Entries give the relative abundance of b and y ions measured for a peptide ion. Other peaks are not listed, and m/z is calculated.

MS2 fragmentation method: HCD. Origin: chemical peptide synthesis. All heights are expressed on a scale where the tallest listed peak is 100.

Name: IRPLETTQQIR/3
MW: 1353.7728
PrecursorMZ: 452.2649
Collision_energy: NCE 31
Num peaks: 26
175.119 100 y1+
208.634 2 y3++
240.668 1 b4++
270.192 25 b2+
272.664 1 y4++
288.203 24 y2+
305.190 5 b5++
323.188 4 y5++
355.713 12 b6++
367.245 2 b3+
373.711 1 y6++
416.262 55 y3+
470.267 1 b8++
480.329 40 b4+
543.301 1 y9++
544.320 69 y4+
590.838 2 b10++
609.372 58 b5+
621.352 2 y10++
645.368 32 y5+
710.420 14 b6+
746.416 20 y6+
811.467 2 b7+
875.458 3 y7+
939.526 1 b8+
1067.584 1 b9+

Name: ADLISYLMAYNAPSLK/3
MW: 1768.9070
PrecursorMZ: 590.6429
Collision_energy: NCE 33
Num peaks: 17
147.113 10 y1+
187.071 17 b2+
260.197 9 y2+
300.155 30 b3+
347.229 13 y3+
444.282 100 y4+
500.271 7 b5+
515.319 35 y5+
629.362 53 y6+
663.335 7 b6+
776.419 9 b7+
792.425 55 y7+
792.429 55 y14++
863.462 58 y8+
994.503 45 y9+
1107.587 10 y10+
1357.682 7 y12+

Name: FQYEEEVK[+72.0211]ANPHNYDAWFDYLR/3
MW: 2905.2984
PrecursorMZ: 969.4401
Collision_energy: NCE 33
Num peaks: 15
175.119 66 y1+
276.134 100 b2+
288.203 21 y2+
439.198 16 b3+
451.266 43 y3+
713.362 15 y5+
798.865 28 y12++
899.441 15 y6+
991.463 43 y15++
1085.505 21 y8+
1170.040 15 y18++
1248.568 27 y9+
1362.611 46 y10+
1596.723 63 y12+
1781.803 15 y14+

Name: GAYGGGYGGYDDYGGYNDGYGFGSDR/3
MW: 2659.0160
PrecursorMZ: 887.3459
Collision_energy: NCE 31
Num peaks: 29
129.066 5 b2+
175.119 41 y1+
290.146 7 y2+
349.151 3 b4+
377.178 15 y3+
401.180 9 y7++
406.172 3 b5+
434.199 28 y4+
463.194 3 b6+
487.204 4 y9++
581.268 24 y5+
625.757 5 y11++
626.257 7 b7+
638.289 100 y6+
683.278 2 b8+
801.353 6 y7+
858.374 47 y8+
903.363 3 b10+
973.401 14 y9+
1018.390 1 b11+
1087.444 11 y10+
1099.422 1 y20++
1133.417 8 b12+
1307.529 3 y12+
1364.550 21 y13+
1410.523 2 b15+
1527.614 3 y14+
1642.641 2 y15+
1687.630 1 b17+

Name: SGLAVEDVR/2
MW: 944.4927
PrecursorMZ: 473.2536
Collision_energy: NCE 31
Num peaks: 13
145.061 14 b2+
175.119 100 y1+
258.145 46 b3+
274.187 67 y2+
309.166 1 y5++
329.182 34 b4+
389.214 17 y3+
428.250 2 b5+
518.257 27 y4+
617.325 45 y5+
672.320 2 b7+
688.362 58 y6+
801.446 9 y7+

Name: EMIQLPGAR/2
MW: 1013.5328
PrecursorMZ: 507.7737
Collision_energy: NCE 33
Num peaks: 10
175.119 26 y1+
200.619 6 y4++
261.090 24 b2+
303.178 4 y3+
374.174 3 b3+
400.230 100 y4+
502.233 2 b4+
513.314 48 y5+
641.373 60 y6+
754.457 36 y7+

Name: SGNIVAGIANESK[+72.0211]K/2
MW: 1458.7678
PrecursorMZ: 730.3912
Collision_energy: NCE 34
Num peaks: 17
145.061 8 b2+
147.113 15 y1+
259.104 85 b3+
347.229 17 y2+
372.188 36 b4+
434.261 23 y3+
471.256 8 b5+
542.293 6 b6+
563.304 10 y4+
599.315 3 b7+
677.346 18 y5+
748.384 39 y6+
861.468 11 y7+
918.489 71 y8+
989.526 100 y9+
1088.595 65 y10+
1201.679 7 y11+

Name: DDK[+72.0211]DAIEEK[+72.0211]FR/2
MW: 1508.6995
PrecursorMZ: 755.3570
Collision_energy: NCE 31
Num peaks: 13
175.119 99 y1+
231.061 3 b2+
322.187 29 y2+
431.177 58 b3+
540.272 46 y8++
546.204 54 b4+
617.241 45 b5+
651.346 35 y4+
730.325 26 b6+
780.389 100 y5+
893.473 59 y6+
964.510 93 y7+
1079.537 65 y8+

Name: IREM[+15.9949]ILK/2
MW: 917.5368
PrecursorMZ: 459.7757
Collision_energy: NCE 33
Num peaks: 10
147.113 100 y1+
260.197 39 y2+
270.192 9 b2+
273.639 43 b4++
330.181 5 b5++
399.235 16 b3+
546.270 95 b4+
659.354 91 b5+
772.439 32 b6+
805.460 7 y6+

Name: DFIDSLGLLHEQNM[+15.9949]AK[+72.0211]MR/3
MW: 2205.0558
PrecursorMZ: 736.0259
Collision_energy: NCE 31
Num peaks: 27
175.119 33 y1+
263.103 100 b2+
289.160 2 y4++
306.159 10 y2+
376.187 18 b3+
419.699 3 y6++
491.214 1 b4+
506.276 6 y3+
548.250 3 y8++
577.313 7 y4+
578.246 4 b5+
616.779 25 y9++
673.321 8 y10++
691.330 8 b6+
729.863 4 y11++
748.351 4 b7+
758.374 38 y12++
814.916 12 y13++
838.391 4 y6+
850.901 1 b15++
858.432 32 y14++
915.945 45 y15++
966.450 6 y7+
972.487 31 y16++
1095.492 21 y8+
1232.551 13 y9+
1345.635 5 y10+

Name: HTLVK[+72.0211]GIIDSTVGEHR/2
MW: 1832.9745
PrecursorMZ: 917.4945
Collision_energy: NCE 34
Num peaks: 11
175.119 100 y1+
239.114 40 b2+
312.178 16 y2+
451.266 13 b4+
708.404 9 b6+
785.390 25 y7+
1013.501 16 y9+
1183.607 39 y11+
1383.723 28 y12+
1482.791 16 y13+
1595.875 15 y14+

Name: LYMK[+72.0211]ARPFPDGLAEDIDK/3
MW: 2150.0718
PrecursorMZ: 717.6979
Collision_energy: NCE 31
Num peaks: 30
147.113 32 y1+
262.140 39 y2+
277.155 41 b2+
375.224 22 y3+
402.211 39 y7++
408.195 6 b3+
418.228 7 b6++
466.755 2 b7++
490.251 23 y4+
536.761 17 y10++
540.289 1 b8++
610.296 1 y11++
619.293 12 y5+
679.348 3 b5+
690.330 22 y6+
731.382 4 b12++
736.873 11 y13++
772.391 30 y14++
803.415 4 y7+
835.449 2 b6+
860.436 18 y8+
872.449 40 y15++
937.969 100 y16++
975.463 9 y9+
1019.501 23 y17++
1072.516 12 y10+
1079.571 2 b8+
1219.584 2 y11+
1316.637 10 y12+
1348.672 6 b11+

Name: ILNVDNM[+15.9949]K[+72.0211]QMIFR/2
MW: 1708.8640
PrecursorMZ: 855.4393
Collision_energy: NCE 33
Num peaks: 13
175.119 100 y1+
227.175 98 b2+
322.187 97 y2+
341.218 81 b3+
435.271 44 y3+
566.312 58 y4+
694.370 69 y5+
894.487 60 y6+
1041.522 20 y7+
1155.565 54 y8+
1270.592 64 y9+
1369.660 26 y10+
1483.703 30 y11+

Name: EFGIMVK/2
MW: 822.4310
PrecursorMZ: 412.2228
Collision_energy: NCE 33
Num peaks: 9
147.113 100 y1+
245.657 2 y4++
246.181 61 y2+
277.118 2 b2+
334.140 3 b3+
377.222 88 y3+
490.306 11 y4+
547.327 73 y5+
694.396 5 y6+